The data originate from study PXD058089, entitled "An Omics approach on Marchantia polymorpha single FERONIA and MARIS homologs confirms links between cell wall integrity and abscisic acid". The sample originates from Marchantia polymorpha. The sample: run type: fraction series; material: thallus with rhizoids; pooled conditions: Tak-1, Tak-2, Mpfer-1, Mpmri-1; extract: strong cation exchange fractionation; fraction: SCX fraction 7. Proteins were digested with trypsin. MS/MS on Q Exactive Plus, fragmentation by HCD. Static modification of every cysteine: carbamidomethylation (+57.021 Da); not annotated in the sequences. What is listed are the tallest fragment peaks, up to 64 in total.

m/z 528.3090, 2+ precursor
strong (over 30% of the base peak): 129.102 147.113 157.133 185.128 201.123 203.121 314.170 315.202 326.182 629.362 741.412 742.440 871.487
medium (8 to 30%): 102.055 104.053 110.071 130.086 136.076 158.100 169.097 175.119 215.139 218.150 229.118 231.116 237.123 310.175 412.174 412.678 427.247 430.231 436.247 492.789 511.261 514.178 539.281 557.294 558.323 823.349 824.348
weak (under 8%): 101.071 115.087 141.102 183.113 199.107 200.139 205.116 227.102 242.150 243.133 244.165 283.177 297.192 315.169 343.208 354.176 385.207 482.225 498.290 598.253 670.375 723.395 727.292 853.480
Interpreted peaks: E immonium (102.06), y1-H2O (129.10), y1-NH3 (130.09), internal PA-CO (141.10), y1 (147.11), a2 (157.13), internal PA (169.10), b2 (185.13), y2-H2O (200.14), y2-NH3 (201.12), internal LE-CO (215.14), y2 (218.15), internal LE (243.13), y3-H2O (297.19), b3 (314.17), y3 (315.20), y4 (430.23), y8(2+) (436.25), y9(2+) (492.79), b5 (498.29), y5 (558.32), y6 (629.36), b7 (741.41), y7 (742.44), y8-H2O (853.48), y8 (871.49)
Likeliest peptide: ALELAKDPAK
Posterior probability: 0.99
Formula: C47H82N12O15
Calculated monoisotopic mass: 1054.6023 Da
Mass error: +1.1 ppm
Explained intensity: 61%
Observed mass: 1054.603 Da
Residues the ladder does not order: none